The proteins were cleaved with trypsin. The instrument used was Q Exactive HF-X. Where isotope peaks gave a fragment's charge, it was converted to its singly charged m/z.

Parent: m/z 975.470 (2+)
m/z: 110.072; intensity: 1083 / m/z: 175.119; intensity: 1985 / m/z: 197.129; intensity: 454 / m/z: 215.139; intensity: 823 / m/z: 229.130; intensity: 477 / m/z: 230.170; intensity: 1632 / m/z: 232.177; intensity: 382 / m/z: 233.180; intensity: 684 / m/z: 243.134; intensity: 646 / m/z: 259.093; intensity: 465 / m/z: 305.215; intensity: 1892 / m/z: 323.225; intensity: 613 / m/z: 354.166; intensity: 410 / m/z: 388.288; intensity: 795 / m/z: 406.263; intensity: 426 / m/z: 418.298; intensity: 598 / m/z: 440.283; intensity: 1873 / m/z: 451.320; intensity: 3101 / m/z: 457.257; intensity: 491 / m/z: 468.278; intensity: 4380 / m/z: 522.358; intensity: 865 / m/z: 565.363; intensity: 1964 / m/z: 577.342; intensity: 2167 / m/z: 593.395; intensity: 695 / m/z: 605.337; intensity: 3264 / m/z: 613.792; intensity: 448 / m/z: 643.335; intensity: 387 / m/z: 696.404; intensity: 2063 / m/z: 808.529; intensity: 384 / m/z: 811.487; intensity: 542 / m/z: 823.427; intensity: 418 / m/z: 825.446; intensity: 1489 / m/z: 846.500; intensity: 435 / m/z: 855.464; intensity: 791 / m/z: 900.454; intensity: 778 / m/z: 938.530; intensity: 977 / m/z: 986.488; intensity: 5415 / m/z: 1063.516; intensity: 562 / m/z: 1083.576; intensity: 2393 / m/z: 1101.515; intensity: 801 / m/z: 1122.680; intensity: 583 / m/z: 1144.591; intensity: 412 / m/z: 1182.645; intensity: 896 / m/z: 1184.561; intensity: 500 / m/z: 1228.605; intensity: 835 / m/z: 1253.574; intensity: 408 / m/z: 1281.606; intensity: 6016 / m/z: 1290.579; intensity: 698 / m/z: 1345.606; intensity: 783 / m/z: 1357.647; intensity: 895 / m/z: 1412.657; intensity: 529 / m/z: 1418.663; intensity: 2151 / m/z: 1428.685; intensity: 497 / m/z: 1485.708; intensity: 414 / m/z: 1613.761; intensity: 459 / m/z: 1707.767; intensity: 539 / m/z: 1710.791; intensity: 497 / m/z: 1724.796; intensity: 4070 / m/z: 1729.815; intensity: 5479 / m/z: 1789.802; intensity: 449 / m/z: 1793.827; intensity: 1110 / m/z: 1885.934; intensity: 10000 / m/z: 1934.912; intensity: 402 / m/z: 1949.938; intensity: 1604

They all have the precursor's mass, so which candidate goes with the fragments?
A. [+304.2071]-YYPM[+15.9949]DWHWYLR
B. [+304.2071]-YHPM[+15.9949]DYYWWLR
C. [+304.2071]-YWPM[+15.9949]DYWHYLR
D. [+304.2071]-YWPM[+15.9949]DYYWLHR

[+304.2071]-YHPM[+15.9949]DYYWWLR, choice B. The matched b and y ions number 2 for A, 8 for B, 2 for C and 2 for D.

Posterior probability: 0.99
Annotated peaks: immonium H = 110.072; y1 = 175.119; whole tag = 305.215; a1 = 440.283; y3-NH3 = 457.257; b1 = 468.278; a2 = 577.342; b2 = 605.337; y4-NH3 = 643.335; y5 = 823.427; b5-CH4SO = 900.454; y6 = 986.488; b6-CH4SO = 1063.516; y7 = 1101.515; y9-CH4SO = 1281.606; b7 = 1290.579; y9 = 1345.606; b8-CH4SO = 1412.657; y10-CH4SO = 1418.663; p = 1949.938